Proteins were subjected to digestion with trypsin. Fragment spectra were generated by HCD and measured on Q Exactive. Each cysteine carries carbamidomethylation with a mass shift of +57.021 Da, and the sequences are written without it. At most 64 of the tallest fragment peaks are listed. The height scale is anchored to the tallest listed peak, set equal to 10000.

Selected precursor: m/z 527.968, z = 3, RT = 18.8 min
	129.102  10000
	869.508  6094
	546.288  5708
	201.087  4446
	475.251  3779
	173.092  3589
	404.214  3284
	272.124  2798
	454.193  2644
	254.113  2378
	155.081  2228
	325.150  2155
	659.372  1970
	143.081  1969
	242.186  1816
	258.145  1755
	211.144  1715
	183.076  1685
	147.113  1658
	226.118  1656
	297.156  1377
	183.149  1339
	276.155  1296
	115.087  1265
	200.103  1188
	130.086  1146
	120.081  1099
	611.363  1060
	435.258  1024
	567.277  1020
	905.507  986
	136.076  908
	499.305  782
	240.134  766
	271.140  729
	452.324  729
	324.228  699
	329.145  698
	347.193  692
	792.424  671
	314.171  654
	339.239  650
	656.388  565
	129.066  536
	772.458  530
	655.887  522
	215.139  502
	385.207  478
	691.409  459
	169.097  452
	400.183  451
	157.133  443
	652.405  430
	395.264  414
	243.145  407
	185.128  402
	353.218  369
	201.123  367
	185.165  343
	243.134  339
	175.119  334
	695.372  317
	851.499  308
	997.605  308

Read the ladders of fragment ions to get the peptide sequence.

Precursor (3+) at m/z 527.968: neutral mass 1580.882 Da.

Reading from the C-terminal end, the y series starts at water plus a proton (19.018):
y1 147.113: +128.095 = K
y2 276.155: +129.042 = E
y3 347.193: +71.038 = A
y4 404.214: +57.021 = G
y5 475.251: +71.037 = A
y6 546.288: +71.037 = A
y7 659.372: +113.084 = L/I
y8 772.458: +113.086 = L/I
y9 869.508: +97.050 = P
y10 997.605: +128.097 = K
How far from the last y ion to MH+? 584.28 = a gap (residues unknown)

b series from the N-terminal end, starting value H+ (1.007):
b2 201.087: +200.080 = possibly A + E (order not shown)
b3 272.124: +71.037 = A

Across the two ladders, b 272.124 to the complement of y 997.605: 313.17 = a gap (residues unknown)

So far the sequence reads {200.080}A{313.17}KPLLAAGAEK, with masses in place of the unread parts. I and L are not distinguished.

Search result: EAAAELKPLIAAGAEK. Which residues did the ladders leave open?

200.080 = EA (calculated 200.080)
313.17 = AEL (calculated 313.164)
Whole peptide: calculated 1580.877 Da, measured 1580.882.

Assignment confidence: 99%
Interpreted peaks: 115.087 is AA-CO internal; 129.066 is AG internal; 129.102 is y1-H2O; 130.086 is y1-NH3; 143.081 is AA internal; 147.113 is y1; 157.133 is IA-CO internal; 173.092 is a2; 183.076 is b2-H2O; 183.149 is PL-CO internal; 185.128 is IA internal; 200.103 is AAG internal; 201.087 is b2; 211.144 is PL internal; 215.139 is EL-CO internal; 242.186 is LK internal; 243.134 is EL internal; 254.113 is b3-H2O; 258.145 is y2-H2O; 271.140 is AAGA internal; 272.124 is b3; 276.155 is y2; 314.171 is AEL internal; 324.228 is PLI internal; 325.150 is b4-H2O; 329.145 is AGAE internal; 339.239 is LKP internal; 347.193 is y3; 385.207 is AAEL internal; 395.264 is PLIA internal; 404.214 is y4; 435.258 is y9 2+; 452.324 is LKPL internal; 454.193 is b5-H2O; 475.251 is y5; 499.305 is y10 2+; 546.288 is y6; 567.277 is b6-H2O; 611.363 is y12-H2O 2+; 655.887 is y13 2+; 656.388 is y13 2+ iso1; 659.372 is y7; 691.409 is y14 2+; 695.372 is b7-H2O; 772.458 is y8; 792.424 is b8-H2O; 851.499 is y9-H2O; 869.508 is y9; 905.507 is b9-H2O; 997.605 is y10